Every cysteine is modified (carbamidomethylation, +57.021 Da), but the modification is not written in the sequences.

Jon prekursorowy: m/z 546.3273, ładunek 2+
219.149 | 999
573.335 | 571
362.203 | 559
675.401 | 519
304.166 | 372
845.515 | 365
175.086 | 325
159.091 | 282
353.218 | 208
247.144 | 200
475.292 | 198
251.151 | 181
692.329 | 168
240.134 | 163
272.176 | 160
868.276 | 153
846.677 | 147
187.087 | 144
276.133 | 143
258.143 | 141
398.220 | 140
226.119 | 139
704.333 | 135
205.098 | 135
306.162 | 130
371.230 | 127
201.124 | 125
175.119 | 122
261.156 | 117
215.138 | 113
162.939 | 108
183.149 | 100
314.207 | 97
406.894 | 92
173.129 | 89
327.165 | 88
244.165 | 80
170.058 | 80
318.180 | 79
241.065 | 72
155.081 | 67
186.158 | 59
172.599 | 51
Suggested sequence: VFGLSLITNK [0.99]
Modified residues: none; Chemical formula: C51H86N12O14; Calculated monoisotopic mass: 1090.6386 Da; Mass error: +1.3 ppm; Backbone bonds with an ion: 6 of 9; Observed mass: 1090.640 Da
Explained peaks:
219.149,a2
362.203,y3
675.401,y6
304.166,b3
845.515,y8
247.144,b2
475.292,y4
240.134,int. GLS-H2O
258.143,int. GLS
371.230,int. GLSL
261.156,y2
314.207,int. LSL
318.180,int. FGL

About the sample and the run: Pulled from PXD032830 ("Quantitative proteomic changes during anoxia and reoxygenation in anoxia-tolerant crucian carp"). Experimental condition: organism: Carassius carassius. The digestion used trypsin. Recorded on Q Exactive.